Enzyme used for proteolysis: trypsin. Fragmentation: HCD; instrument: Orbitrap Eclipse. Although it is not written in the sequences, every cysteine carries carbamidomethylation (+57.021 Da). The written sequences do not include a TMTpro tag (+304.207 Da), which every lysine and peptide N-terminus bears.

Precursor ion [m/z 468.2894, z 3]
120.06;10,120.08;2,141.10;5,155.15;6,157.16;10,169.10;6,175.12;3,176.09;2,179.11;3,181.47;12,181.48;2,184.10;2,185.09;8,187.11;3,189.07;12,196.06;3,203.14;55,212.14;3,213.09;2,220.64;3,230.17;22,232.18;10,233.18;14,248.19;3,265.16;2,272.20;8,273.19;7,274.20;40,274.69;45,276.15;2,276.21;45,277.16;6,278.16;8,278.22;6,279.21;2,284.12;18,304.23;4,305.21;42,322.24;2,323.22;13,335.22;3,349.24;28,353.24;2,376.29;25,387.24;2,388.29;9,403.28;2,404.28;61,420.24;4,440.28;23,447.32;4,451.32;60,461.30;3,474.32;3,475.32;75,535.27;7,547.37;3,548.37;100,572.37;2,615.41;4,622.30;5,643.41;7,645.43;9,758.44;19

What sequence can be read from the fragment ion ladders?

Precursor (3+) at m/z 468.2894: neutral mass 1401.846 Da.

With water plus a proton (19.018) as the starting point, the y ladder from the C-terminus reads:
y1 451.32: +432.30 = K(+304.21)
y2 548.37: +97.05 = P
y3 645.43: +97.06 = P
Interval from the last y ion to the full peptide (MH+): 757.42 = an unassigned stretch

The b series goes from the N-terminus, and its starting value is a proton (1.007):
b1 404.28: +403.27 = V with the terminal +304.21
b2 475.32: +71.04 = A
b3 572.37: +97.05 = P
b4 643.41: +71.04 = A
b5 758.44: +115.03 = D
From the last b ion to the whole peptide (MH+ - H2O): 626.40 = an unassigned stretch

The peptide matched here is VAPADPPK; its mass is calculated as 1401.848 Da.

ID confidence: very strong
Explained peaks: 141.10: int. AP-CO, 169.10: int. AP, 185.09: int. DP-CO, 213.09: int. DP, 274.69: y2++, 284.12: int. PAD, 305.21: tag ion, 323.22: y3++, 376.29: a1, 404.28: b1, 447.32: a2, 451.32: y1, 475.32: b2, 548.37: y2, 572.37: b3, 615.41: a4, 643.41: b4, 645.43: y3, 758.44: b5